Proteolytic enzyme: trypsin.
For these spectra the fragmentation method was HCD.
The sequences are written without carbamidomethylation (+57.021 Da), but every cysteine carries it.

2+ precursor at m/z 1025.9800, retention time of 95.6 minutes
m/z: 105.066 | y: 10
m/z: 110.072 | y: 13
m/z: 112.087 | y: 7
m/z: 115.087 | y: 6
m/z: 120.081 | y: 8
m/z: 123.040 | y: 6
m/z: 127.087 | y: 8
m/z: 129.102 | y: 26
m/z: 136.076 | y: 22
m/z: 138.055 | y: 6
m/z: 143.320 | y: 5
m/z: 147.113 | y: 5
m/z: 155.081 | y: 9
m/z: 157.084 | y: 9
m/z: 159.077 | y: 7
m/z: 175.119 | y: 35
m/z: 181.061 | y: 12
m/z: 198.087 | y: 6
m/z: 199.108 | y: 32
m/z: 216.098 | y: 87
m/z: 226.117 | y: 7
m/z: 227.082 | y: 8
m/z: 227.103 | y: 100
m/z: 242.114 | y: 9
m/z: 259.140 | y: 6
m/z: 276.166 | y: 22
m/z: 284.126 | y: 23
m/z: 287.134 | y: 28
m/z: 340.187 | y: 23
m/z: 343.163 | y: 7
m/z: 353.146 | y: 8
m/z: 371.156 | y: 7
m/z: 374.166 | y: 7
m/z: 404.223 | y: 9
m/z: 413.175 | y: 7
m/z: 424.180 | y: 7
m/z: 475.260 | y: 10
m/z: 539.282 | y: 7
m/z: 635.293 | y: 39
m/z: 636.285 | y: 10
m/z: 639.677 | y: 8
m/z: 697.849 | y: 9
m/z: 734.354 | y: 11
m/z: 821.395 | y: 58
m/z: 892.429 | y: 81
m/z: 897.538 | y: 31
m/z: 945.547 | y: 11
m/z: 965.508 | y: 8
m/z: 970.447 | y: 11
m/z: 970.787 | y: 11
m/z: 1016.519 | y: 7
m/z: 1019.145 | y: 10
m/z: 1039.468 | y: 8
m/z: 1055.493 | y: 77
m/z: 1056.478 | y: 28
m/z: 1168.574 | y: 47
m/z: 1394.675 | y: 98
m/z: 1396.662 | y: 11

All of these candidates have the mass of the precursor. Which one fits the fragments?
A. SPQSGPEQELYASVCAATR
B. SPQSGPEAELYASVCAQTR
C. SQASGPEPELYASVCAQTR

C
A count of matched b and y ions gives 2 for A, 10 for B and 15 for C.

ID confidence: 99%
Annotated peaks:
mz,ion
112.087,imm(R-NH3)
127.087,internal-GP-CO
136.076,imm(Y)
155.081,internal-GP
159.077,internal-AS
175.119,y1+
198.087,b2-H2O+
199.108,internal-PE-CO
216.098,b2+
227.103,internal-PE
242.114,internal-SGP
259.140,a3+
276.166,y2+
284.126,internal-GPE
287.134,b3+
340.187,internal-PEL
371.156,internal-SGPE
374.166,b4+
404.223,y3+
413.175,b5-H2O+
475.260,y4+
635.293,y5+
697.849,y12++
734.354,y6+
821.395,y7+
892.429,y8+
1055.493,y9+
1168.574,y10+
1394.675,y12+